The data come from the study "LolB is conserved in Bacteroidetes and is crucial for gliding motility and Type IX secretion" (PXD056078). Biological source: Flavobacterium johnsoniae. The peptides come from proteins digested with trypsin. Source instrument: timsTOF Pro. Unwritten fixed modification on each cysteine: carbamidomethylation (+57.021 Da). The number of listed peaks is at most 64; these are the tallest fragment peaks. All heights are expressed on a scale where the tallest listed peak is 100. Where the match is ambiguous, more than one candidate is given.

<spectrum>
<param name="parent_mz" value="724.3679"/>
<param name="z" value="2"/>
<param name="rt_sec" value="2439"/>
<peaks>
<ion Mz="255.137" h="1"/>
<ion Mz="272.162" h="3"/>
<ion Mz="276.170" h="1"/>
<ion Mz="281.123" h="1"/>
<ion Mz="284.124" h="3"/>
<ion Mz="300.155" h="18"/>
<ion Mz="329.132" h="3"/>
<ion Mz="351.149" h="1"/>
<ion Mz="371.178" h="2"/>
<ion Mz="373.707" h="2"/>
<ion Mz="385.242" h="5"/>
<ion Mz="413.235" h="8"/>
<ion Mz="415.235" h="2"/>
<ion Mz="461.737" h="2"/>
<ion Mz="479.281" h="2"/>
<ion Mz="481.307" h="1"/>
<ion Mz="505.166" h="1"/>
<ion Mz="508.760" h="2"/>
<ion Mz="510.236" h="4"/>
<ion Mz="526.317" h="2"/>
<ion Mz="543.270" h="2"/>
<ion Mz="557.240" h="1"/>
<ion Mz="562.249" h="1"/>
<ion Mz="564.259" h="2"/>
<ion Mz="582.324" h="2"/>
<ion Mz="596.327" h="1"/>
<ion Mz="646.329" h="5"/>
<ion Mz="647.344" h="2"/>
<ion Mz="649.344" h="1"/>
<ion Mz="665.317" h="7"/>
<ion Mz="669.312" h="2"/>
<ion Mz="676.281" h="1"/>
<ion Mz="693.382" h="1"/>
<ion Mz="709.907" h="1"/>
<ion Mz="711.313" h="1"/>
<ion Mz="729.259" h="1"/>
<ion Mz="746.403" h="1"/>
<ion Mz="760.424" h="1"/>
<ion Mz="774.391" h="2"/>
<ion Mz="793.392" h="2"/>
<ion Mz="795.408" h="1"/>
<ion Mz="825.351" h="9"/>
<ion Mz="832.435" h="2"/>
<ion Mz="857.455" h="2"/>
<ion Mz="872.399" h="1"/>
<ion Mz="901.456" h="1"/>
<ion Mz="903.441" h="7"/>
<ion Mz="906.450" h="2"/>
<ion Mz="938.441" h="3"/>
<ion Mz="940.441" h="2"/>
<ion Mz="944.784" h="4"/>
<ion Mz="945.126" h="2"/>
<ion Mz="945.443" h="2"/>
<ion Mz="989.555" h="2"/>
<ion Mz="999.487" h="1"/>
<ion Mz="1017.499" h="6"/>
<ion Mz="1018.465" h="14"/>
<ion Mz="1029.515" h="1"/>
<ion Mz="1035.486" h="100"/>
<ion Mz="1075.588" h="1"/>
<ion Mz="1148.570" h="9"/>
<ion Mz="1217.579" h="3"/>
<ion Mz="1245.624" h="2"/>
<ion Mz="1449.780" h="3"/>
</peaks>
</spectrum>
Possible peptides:
1. GEIIPLCFKQEN	90%
Elemental formula: C64H102N16O20S | Monoisotopic mass: 1446.7177 Da | Mass error: +2.4 ppm
Assigned peaks: 1035.486 y_8+; 300.155 b_3+; 1018.465 y_8-NH3+; 1148.570 y_9+; 825.351 y_6+; 413.235 b_4+; 665.317 y_5+; 1017.499 y_8-H2O+; 385.242 a_4+; 938.441 y_7+; 272.162 a_3+; 564.259 internal CFKQ; 774.391 internal PLCFKQ; 276.170 internal FK; 649.344 b_11-H2O++